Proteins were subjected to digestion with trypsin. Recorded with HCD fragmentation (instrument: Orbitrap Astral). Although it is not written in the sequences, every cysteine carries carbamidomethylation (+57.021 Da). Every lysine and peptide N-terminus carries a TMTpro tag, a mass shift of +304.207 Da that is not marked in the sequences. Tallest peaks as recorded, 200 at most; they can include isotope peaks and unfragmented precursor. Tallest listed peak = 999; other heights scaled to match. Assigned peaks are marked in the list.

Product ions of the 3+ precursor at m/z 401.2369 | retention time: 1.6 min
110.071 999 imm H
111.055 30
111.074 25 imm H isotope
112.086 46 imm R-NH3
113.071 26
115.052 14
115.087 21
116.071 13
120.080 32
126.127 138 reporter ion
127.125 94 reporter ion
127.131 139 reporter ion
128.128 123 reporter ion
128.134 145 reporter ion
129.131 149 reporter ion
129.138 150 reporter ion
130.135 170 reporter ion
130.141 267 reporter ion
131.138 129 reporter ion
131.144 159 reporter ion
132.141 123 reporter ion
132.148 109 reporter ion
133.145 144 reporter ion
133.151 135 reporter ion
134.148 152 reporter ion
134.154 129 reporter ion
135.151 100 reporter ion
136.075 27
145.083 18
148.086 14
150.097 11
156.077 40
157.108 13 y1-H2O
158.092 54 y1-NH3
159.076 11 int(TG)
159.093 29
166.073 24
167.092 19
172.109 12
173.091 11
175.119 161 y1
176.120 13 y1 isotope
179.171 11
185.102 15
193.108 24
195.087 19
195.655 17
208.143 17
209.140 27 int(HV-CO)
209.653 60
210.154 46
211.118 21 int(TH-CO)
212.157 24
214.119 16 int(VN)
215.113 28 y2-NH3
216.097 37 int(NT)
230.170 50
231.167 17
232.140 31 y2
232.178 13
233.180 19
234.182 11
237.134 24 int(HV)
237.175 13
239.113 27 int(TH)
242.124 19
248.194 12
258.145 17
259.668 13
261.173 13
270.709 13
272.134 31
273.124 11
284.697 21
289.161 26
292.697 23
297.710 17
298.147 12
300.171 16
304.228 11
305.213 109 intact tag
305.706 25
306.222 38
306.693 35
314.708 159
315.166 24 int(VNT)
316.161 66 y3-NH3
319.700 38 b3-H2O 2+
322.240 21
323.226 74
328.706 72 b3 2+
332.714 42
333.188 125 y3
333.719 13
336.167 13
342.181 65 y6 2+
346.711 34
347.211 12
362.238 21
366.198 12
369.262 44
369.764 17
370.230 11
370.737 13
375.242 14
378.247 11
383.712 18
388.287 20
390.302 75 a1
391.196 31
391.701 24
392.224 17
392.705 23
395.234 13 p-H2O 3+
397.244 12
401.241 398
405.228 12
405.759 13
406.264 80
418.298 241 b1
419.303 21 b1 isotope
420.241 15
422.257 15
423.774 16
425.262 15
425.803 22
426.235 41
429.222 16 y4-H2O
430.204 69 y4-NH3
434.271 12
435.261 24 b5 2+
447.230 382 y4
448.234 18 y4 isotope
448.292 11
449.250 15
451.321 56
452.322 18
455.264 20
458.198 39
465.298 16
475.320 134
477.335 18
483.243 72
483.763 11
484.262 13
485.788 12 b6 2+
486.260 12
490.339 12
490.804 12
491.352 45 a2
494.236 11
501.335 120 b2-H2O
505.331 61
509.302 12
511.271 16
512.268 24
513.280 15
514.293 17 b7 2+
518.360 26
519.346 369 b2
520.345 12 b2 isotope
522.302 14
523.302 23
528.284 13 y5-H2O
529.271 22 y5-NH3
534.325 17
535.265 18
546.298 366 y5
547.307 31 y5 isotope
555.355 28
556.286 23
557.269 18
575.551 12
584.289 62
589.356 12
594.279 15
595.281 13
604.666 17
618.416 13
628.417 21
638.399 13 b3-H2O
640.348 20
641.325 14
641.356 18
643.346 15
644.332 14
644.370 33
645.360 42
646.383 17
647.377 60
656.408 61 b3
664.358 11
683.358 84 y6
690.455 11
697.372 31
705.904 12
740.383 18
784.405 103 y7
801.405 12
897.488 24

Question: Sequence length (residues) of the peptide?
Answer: Residues: 8.

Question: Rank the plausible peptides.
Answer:
#1 LTHVNTGR	99%

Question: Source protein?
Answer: Stromal cell-derived factor 2 (SDF2, Q99470), residues 94 to 101.

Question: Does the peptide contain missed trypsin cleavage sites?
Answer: No site was missed.

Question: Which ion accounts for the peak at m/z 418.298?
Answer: m/z 418.298 is due to b1, that is, the first residue (L), charge 1+.

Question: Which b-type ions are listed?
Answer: b1, b2, b3, b5, b6 and b7.